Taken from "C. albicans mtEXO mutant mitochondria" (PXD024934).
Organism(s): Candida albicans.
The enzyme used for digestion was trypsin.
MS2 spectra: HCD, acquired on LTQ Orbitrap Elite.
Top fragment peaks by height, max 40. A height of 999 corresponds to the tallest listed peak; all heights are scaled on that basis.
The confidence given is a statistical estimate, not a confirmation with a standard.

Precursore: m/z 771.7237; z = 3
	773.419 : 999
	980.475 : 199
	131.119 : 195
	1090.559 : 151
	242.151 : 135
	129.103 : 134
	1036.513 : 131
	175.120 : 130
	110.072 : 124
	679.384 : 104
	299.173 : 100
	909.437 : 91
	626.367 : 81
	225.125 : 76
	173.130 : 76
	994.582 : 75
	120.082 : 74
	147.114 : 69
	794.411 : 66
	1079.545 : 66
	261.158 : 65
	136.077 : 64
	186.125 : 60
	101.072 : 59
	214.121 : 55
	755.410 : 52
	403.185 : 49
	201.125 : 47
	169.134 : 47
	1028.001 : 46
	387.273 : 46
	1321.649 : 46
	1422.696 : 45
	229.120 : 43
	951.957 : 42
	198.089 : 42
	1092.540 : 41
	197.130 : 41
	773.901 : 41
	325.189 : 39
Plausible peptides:
1. LQGLLNDHTNQVADDYEIVR | 99%
Bonds covered: 11 of 19
Protein match: Cytochrome c oxidase assembly protein COX16, mitochondrial (COX16, Q5ACH7)
Residues: 95-114
Taxon: Candida albicans
Residues whose order the peaks leave open: L1-Q2, L4-H8, N10-Q11, Y16-E17, I18-V19
Peak identities:
175.120	y1
387.273	y3
679.384	y5
794.411	y6
909.437	y7
980.475	y8
1079.545	y9
1321.649	y11
1422.696	y12
1036.513	y18²⁺
242.151	b2
299.173	b3
1028.001	y18-NH3²⁺
225.125	b2-NH3
101.072	imm. Q
110.072	imm. H
136.077	imm. Y